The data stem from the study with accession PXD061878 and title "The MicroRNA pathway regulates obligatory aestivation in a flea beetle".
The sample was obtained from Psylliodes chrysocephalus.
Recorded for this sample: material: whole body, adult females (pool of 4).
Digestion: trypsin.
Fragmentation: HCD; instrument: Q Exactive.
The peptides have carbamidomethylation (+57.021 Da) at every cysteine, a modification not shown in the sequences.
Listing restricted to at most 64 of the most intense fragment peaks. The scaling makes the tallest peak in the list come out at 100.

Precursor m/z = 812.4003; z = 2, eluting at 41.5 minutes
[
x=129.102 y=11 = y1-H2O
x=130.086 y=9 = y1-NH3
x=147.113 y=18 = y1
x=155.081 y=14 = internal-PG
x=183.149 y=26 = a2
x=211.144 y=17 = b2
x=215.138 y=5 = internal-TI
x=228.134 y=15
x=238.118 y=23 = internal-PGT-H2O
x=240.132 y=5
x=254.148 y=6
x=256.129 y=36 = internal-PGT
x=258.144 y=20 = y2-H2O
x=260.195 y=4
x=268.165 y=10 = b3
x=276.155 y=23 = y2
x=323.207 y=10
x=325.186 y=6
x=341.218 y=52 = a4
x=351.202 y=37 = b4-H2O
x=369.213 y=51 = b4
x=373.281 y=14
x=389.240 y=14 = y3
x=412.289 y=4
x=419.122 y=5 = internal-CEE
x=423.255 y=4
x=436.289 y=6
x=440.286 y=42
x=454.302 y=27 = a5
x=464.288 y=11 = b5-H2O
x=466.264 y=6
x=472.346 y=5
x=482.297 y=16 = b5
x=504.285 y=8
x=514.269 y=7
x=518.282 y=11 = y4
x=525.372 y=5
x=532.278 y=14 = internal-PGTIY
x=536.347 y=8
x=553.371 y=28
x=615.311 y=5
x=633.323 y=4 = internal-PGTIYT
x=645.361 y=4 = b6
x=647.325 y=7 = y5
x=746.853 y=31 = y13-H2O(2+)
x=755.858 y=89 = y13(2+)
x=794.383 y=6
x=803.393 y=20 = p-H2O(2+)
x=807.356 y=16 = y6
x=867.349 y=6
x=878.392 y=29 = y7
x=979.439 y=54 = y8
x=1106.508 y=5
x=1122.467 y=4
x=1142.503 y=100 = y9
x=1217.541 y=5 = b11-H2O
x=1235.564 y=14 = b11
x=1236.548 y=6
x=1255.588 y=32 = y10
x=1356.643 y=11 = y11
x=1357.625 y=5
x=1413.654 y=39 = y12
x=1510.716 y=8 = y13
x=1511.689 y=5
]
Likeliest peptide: LPGTIYTACEEIEK
How sure: 0.99
Mods: only the fixed ones | Calculated mass: 1622.7862 Da | Cleavages seen: 13 of 13 | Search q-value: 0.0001 | Source protein: Hydroxysteroid dehydrogenase-like protein 2 (PSYICH_LOCUS8619, A0A9P0GF12) | Protein's organism: Psylliodes chrysocephalus | Stretches of unproven order: none